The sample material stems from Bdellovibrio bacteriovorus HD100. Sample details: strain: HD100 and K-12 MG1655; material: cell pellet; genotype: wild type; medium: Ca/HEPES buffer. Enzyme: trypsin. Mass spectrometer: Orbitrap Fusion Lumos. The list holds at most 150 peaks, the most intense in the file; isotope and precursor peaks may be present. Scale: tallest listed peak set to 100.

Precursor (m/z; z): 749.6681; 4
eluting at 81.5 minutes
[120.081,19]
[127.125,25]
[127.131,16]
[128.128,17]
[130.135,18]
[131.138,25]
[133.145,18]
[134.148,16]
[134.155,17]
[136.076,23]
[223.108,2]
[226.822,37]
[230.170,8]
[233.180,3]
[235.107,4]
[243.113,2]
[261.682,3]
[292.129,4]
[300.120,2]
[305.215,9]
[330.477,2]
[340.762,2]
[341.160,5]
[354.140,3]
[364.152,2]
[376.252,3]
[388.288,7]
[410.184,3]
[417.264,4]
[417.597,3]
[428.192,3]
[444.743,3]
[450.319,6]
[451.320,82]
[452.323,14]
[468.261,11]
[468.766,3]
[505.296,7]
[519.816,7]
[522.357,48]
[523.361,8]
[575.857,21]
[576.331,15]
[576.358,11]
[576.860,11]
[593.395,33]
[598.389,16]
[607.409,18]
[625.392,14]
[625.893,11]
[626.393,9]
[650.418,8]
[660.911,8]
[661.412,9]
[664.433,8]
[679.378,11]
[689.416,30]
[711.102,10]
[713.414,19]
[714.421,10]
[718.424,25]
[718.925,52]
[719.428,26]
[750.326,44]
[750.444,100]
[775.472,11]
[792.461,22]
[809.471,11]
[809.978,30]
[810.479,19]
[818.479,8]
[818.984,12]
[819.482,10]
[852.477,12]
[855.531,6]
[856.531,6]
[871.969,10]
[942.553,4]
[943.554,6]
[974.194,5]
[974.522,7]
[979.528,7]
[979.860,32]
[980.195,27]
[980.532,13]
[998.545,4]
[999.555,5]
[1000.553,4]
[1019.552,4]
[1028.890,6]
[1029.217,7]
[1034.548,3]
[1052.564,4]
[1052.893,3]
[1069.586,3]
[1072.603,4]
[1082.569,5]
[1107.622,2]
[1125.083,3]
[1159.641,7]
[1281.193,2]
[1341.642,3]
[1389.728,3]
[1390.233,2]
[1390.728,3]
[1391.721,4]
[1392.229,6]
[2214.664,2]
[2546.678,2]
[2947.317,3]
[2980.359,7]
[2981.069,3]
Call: [TMTpro]-K[TMTpro]GGGEIVADLSYQAGDIDFK[TMTpro]
Confidence: very high, 99%
PTMs: a TMTpro tag on the N-terminus, a TMTpro tag on K1 and a TMTpro tag on K20
Theoretical neutral mass: 2994.6484 Da
Precursor error: -1.7 ppm
Intensity explained: 38%
Bond coverage: 10 of 19
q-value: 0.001
Protein match: Branched-chain amino acid ABC transporter, amino acid-binding protein (Bd3385, Q6MHZ9)
Position in protein: 187-206
Taxon: Bdellovibrio bacteriovorus
Residues whose order the peaks leave open: K1-I6, L10-S11, Y12-Q13, G15-I17
Annotation: 451.320 -> y1+, 598.389 -> y2+, 713.414 -> y3+, 998.545 -> y6+, 1069.586 -> y7+, 575.857 -> b6++, 625.392 -> b7++, 660.911 -> b8++, 718.424 -> b9++, 818.479 -> b11++, 999.555 -> b14++, 809.471 -> y4-NH3+, 1052.564 -> y7-NH3+, 1019.552 -> b15-NH3++, 120.081 -> Imm-F, 136.076 -> Imm-Y, 305.215 -> cleaved tag, 127.125 -> tag reporter, 127.131 -> tag reporter, 128.128 -> tag reporter, 130.135 -> tag reporter, 131.138 -> tag reporter, 133.145 -> tag reporter, 134.148 -> tag reporter, 134.155 -> tag reporter, 452.323 -> y1+ iso1, 576.358 -> b6++ iso1, 576.860 -> b6++ iso2, 625.893 -> b7++ iso1, 626.393 -> b7++ iso2, 661.412 -> b8++ iso1, 714.421 -> y3+ iso1, 818.984 -> b11++ iso1, 819.482 -> b11++ iso2